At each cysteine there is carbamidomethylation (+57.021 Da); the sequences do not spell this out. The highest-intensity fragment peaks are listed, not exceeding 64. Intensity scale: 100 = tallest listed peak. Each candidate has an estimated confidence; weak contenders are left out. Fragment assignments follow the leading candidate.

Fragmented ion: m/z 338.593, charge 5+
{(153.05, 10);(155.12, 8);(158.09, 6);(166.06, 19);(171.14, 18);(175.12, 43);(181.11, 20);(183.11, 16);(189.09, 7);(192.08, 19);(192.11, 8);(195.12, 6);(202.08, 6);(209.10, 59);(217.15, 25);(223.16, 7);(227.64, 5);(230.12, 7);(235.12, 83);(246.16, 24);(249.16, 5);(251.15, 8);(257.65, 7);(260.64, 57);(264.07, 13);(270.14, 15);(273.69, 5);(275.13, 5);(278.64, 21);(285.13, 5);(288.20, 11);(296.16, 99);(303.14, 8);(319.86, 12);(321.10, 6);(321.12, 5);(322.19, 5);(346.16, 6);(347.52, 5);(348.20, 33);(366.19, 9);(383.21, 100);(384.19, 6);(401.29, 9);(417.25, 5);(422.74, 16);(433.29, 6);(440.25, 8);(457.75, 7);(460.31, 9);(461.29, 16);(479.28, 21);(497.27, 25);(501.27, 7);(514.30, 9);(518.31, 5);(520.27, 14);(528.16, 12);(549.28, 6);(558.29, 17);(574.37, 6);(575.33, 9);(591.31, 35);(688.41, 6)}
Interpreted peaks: y1 +R (175.12) | y2 +A (246.16) | y3 +H (383.21) | y3²⁺ (192.11) | y4 +H (520.27) | y4²⁺ (260.64) | y5 +A (591.31) | y5²⁺ (296.16) | y8²⁺ +D(-h2o)LI (457.75) | y9²⁺ +S (501.27) | y11²⁺ +GG (558.29) | b3 +LPH (348.20) | b4 +I (461.29) | b5 +I (574.37) | b7 +GG (688.41) | y1-NH3 (158.09) | y3-NH3 (366.19) | y11-H2O²⁺ (549.28) | a4 (433.29) | internal AH-CO (181.11) | internal GGS (202.08) | internal AH (209.10) | internal HI-CO (223.16) | internal PH (235.12) | internal HI (251.15) | internal HH (275.13) | internal IAH (322.19) | internal AHH (346.16) | internal PHIIG (518.31) | internal PHIIGG (575.33)
Assignment: LPHIIGGSD(-h2o)LIAHHAR, 80%; alternatively LPHIIGGS(-h2o)DLIAHHAR, 5%; alternatively none of these, 15%
Source protein: Nibrin (NBN, O60934)
Location: 699-714
Organism: Homo sapiens
Measured neutral mass: 1687.929 Da

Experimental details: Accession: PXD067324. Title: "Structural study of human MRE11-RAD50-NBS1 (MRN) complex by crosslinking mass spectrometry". The sample was sourced from Homo sapiens. Crosslinking mass spectrometry of purified recombinant human MRE11-RAD50-NBS1 (MRN) complex bound to DNA in the presence of ATM, to support cryo-EM structural models of DNA end sensing. One crosslinked gel sample was injected twice with two stepped collision energy settings. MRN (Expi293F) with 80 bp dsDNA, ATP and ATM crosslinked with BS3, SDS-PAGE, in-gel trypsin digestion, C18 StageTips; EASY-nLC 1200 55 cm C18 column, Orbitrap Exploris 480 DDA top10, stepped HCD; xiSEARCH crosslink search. Experimental condition: material: purified recombinant MRN complex with ATM and DNA; strain: Expi293F (expression host); treatment: BS3 crosslinking with 80 bp dsDNA, ATP and ATM; extract: in-gel trypsin digest. The enzyme used for digestion was trypsin. Spectra from Orbitrap Exploris 480. The peak lists were processed by MaxQuant, which moves fragments of known charge to their 1+ m/z.